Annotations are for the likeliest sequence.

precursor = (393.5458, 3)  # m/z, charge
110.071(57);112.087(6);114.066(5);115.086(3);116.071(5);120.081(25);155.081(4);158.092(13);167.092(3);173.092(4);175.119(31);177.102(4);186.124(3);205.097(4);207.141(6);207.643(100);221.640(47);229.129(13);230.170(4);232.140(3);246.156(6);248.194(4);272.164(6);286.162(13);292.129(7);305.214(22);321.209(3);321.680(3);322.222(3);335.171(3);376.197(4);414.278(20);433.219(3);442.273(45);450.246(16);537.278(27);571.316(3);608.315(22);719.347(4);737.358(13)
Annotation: {"110.07": "H immonium", "112.09": "R-NH3 immonium", "120.08": "F immonium", "158.09": "y1-NH3", "175.12": "y1", "177.10": "internal GF-CO", "205.10": "internal GF", "221.64": "b1²⁺", "229.13": "y2-NH3", "246.16": "y2", "286.16": "b2²⁺", "292.13": "internal SGF", "305.21": "tag ion", "321.68": "b3²⁺", "376.20": "y3-NH3", "414.28": "a1", "433.22": "y4-NH3", "442.27": "b1", "450.25": "y4", "537.28": "y5", "571.32": "b2", "608.32": "y6", "719.35": "y7-H2O", "737.36": "y7"}
Shortlist:
#1 [TMTpro]-HEASGFAR | 99%
Mods: a TMTpro tag on the N-terminus
Formula: C45[13C]7H80N14[15N]2O15
Precursor mass error: -0.8 ppm
Intensity explained: 72%
From protein: Splicing factor 45 (RBM17, Q96I25)
Location: 142-149
Observed mass: 1177.616 Da
Residues whose order the peaks leave open: G5-F6

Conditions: Sample origin: Homo sapiens. The digesting enzyme was trypsin. MS2 spectra: HCD, acquired on Orbitrap Exploris 480.